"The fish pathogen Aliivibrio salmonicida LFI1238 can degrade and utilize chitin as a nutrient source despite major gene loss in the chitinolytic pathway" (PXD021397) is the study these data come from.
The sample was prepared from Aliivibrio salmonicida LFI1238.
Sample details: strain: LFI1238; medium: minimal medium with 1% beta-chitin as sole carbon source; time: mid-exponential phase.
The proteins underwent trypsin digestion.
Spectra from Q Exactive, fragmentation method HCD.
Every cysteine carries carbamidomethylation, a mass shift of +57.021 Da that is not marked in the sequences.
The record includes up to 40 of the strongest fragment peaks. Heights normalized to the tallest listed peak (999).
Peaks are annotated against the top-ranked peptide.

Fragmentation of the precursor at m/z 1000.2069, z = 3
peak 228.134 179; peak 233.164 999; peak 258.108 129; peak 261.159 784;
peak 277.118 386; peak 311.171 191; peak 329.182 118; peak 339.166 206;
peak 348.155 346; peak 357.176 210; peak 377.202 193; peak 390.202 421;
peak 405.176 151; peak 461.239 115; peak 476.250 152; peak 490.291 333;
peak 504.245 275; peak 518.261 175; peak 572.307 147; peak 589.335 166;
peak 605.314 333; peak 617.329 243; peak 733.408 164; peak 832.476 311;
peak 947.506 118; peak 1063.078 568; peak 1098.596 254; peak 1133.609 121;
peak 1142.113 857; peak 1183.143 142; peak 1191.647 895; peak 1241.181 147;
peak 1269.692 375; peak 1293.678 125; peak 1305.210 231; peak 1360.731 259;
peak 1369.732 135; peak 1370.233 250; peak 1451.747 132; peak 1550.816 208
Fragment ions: 377.202: y3+, 490.291: y4+, 605.314: y5+, 733.408: y6+, 832.476: y7+, 947.506: y8+, 1360.731: y12+, 1063.078: y19++, 1098.596: y20++, 1142.113: y21++, 1191.647: y22++, 1241.181: y23++, 1269.692: y24++, 1305.210: y25++, 1369.732: y26++, 261.159: b2+, 390.202: b3+, 461.239: b4+, 518.261: b5+, 617.329: b6+, 1133.609: b22++, 1183.143: y22-NH3++, 233.164: a2+, 589.335: a6+, 228.134: int AGV, 258.108: int EAG, 277.118: int FE, 348.155: int FEA, 357.176: int IQD, 405.176: int FEAG, 1370.233: y26++ 13C
Hits:
  IFEAGVVSAPVTVRPDATIQDVKDLTEK (confidence 99%)
Modifications: none; Precursor error: -1.1 ppm; Matched intensity: 87%; Backbone bonds with an ion: 15 of 27; Source protein: Inosine-5'-monophosphate dehydrogenase (guaB, B6EGZ5); Protein positions: 88-115; Order taken from the database: I1-F2, P10-D16, A17-Q20, T26-K28